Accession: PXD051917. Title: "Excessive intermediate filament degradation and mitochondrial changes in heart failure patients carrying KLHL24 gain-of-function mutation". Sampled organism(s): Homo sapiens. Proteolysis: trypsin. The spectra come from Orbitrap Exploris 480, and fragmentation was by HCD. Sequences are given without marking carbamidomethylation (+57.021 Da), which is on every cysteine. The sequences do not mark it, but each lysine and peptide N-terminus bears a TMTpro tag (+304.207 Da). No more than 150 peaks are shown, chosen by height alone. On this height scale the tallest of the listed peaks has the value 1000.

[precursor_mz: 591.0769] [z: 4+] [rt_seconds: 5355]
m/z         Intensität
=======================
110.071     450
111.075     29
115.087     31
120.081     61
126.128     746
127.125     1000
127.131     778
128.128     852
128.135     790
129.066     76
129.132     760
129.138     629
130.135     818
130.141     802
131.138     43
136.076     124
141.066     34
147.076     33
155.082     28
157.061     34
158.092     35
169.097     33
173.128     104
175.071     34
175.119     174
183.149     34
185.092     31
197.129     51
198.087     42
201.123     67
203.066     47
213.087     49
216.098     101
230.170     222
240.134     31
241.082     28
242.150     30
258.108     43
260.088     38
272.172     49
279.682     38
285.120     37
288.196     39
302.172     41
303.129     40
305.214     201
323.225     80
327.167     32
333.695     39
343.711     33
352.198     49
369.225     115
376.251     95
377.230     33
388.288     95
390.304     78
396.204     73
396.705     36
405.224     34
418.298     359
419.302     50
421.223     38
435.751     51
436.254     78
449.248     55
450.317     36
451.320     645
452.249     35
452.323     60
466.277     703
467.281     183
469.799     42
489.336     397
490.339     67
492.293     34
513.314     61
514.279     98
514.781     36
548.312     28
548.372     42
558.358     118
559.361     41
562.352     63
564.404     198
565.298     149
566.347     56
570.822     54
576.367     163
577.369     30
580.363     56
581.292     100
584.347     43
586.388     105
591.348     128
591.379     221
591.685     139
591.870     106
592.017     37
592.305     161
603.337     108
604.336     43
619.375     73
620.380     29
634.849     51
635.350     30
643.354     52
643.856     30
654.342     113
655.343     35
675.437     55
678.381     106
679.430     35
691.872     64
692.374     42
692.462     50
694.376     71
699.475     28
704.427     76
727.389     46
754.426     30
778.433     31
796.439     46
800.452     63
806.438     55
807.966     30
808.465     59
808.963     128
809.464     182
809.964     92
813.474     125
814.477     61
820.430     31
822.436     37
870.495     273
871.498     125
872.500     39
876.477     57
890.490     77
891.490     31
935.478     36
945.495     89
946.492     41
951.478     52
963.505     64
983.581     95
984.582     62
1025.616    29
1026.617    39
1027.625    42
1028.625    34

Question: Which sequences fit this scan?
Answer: LASQGDSISSQLGPIHPPPR
Probability correct: 0.99

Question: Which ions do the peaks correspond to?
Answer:
ion	m/z
immonium H	110.071
immonium H isotope	111.075
tag reporter	126.128
tag reporter	127.125
tag reporter	127.131
tag reporter	128.128
tag reporter	128.135
tag reporter	129.132
tag reporter	129.138
tag reporter	130.135
tag reporter	130.141
tag reporter	131.138
internal SS-CO	147.076
internal GP	155.082
internal SS-H2O	157.061
y1-NH3	158.092
internal SI-CO	173.128
internal SS	175.071
y1	175.119
internal SQ-H2O	198.087
internal SI	201.123
internal DS	203.066
internal SQ	216.098
internal QL	242.150
internal GDS	260.088
y2	272.172
internal SSQ-H2O	285.120
y5++	302.172
internal SSQ	303.129
tag ion	305.214
y3-NH3	352.198
y3	369.225
a1	390.304
internal GPIH	405.224
b1	418.298
b1 isotope	419.302
y8++	435.751
y4-NH3	449.248
y4	466.277
y4 isotope	467.281
b2	489.336
b2 isotope	490.339
y9++	492.293
a3	548.372
b3-H2O	558.358
b3-H2O isotope	559.361
b3	576.367
b3 isotope	577.369
y5	603.337
y5 isotope	604.336
y12++	643.354
y12++ isotope	643.856
b4	704.427
y7-NH3	796.439
y7	813.474
y7 isotope	814.477
y16-H2O++	820.430
y8	870.495
y8 isotope	871.498
y8 2nd isotope	872.500
b6	876.477
b7-H2O	945.495
b7-H2O isotope	946.492
b7	963.505
y9	983.581
y9 isotope	984.582

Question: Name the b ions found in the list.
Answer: b1, b2, b3, b4, b6 and b7.

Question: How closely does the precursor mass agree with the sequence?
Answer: Error +0.5 ppm vs. calculated m/z 591.0766.

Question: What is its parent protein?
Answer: Far upstream element-binding protein 2 (KHSRP, Q92945), residues 123 to 142.